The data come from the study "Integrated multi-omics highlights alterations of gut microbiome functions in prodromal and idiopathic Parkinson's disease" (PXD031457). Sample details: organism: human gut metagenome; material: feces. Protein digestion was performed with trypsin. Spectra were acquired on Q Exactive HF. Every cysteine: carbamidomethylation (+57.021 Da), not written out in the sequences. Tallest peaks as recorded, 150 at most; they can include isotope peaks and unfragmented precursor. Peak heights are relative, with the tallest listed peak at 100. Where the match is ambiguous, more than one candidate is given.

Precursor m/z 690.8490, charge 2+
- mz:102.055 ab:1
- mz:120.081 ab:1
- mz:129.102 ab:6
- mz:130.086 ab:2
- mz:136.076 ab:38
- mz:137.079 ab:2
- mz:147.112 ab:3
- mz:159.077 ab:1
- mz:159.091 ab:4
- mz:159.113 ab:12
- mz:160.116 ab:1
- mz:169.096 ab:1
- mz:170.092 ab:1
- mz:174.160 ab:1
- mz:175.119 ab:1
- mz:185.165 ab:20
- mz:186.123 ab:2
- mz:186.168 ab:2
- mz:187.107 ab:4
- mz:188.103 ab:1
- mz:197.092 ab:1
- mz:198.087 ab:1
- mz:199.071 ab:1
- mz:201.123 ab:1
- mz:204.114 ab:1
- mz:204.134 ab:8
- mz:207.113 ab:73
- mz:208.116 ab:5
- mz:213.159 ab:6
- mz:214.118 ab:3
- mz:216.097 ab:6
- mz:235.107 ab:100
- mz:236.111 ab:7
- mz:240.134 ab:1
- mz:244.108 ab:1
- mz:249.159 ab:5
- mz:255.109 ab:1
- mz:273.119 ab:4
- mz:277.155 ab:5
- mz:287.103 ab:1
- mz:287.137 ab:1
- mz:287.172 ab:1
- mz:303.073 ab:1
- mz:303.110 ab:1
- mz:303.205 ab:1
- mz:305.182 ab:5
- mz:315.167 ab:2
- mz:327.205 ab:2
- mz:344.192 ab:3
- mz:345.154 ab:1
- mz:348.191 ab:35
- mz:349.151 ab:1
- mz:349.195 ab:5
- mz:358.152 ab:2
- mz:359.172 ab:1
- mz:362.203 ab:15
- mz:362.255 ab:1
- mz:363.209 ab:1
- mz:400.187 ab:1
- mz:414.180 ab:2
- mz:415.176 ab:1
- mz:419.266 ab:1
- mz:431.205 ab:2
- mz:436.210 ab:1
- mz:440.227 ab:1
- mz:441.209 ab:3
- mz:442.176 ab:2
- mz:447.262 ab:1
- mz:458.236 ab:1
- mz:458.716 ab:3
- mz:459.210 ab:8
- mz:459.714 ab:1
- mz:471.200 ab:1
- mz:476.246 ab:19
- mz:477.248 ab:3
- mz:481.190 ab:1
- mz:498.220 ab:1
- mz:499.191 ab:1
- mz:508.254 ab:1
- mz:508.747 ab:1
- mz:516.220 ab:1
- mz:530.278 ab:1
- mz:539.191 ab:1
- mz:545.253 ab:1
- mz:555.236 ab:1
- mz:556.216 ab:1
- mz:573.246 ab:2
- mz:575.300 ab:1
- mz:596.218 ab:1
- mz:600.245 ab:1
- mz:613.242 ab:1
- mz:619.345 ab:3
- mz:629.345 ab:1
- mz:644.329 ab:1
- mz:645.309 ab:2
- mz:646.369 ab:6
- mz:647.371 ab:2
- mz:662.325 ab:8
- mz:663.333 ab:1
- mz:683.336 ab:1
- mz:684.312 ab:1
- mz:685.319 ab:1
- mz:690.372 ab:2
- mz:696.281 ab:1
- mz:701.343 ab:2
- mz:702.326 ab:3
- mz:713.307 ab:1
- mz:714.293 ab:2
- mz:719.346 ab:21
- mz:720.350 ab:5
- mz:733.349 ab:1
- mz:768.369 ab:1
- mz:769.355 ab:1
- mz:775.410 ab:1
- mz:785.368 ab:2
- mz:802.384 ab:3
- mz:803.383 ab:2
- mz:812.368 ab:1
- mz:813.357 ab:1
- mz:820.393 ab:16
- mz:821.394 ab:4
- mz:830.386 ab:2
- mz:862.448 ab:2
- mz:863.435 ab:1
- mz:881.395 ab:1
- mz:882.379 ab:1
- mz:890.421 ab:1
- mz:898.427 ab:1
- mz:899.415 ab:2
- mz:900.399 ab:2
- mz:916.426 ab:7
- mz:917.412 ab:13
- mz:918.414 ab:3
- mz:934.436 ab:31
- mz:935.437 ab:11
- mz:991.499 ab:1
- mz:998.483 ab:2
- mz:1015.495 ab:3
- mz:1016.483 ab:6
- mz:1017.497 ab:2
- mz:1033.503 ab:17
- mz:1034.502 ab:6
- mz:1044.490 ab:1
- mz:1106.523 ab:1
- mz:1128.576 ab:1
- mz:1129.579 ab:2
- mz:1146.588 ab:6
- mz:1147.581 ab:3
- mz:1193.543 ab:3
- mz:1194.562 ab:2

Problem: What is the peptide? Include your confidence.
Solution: AYLVNTGWNGTGK (confident)

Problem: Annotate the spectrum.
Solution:
* 129.102 = y1-H2O
* 130.086 = y1-NH3
* 136.076 = immonium Y
* 137.079 = immonium Y M+1
* 147.112 = y1
* 159.077 = internal TG
* 159.091 = immonium W
* 185.165 = internal LV-CO
* 186.123 = y2-H2O
* 186.168 = internal LV-CO M+1
* 187.107 = y2-NH3
* 188.103 = internal NT-CO
* 198.087 = internal NT-H2O
* 204.134 = y2
* 207.113 = a2
* 208.116 = a2 M+1
* 213.159 = internal LV
* 214.118 = internal VN
* 216.097 = internal NT
* 235.107 = b2
* 236.111 = b2 M+1
* 244.108 = internal GW
* 249.159 = internal YL-CO
* 255.109 = internal NTG-H2O
* 273.119 = internal NTG
* 277.155 = internal YL
* 287.172 = y3-H2O
* 305.182 = y3
* 315.167 = internal VNT
* 327.205 = internal LVN
* 344.192 = y4-H2O
* 345.154 = internal TGW
* 348.191 = b3
* 349.195 = b3 M+1
* 358.152 = internal GWN
* 362.203 = y4
* 363.209 = y4 M+1
* 419.266 = a4
* 447.262 = b4
* 458.236 = y5-H2O
* 458.716 = y9-H2O++
* 459.210 = y9-NH3++
* 459.714 = y9-NH3++ M+1
* 476.246 = y5
* 477.248 = y5 M+1
* 508.254 = y10-H2O++
* 508.747 = y10-NH3++
* 662.325 = y6
* 663.333 = y6 M+1
* 702.326 = y7-NH3
* 719.346 = y7
* 720.350 = y7 M+1
* 802.384 = y8-H2O
* 803.383 = y8-H2O M+1
* 820.393 = y8
* 821.394 = y8 M+1
* 916.426 = y9-H2O
* 917.412 = y9-NH3
* 918.414 = y9-NH3 M+1
* 934.436 = y9
* 935.437 = y9 M+1
* 1015.495 = y10-H2O
* 1016.483 = y10-NH3
* 1033.503 = y10
* 1034.502 = y10 M+1
* 1128.576 = y11-H2O
* 1146.588 = y11

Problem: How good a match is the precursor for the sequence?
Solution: From the calculated m/z, 690.8490, an error of +0.1 ppm follows.

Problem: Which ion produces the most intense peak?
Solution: m/z 235.107, ion b2, the first 2 residues (AY), charge 1+.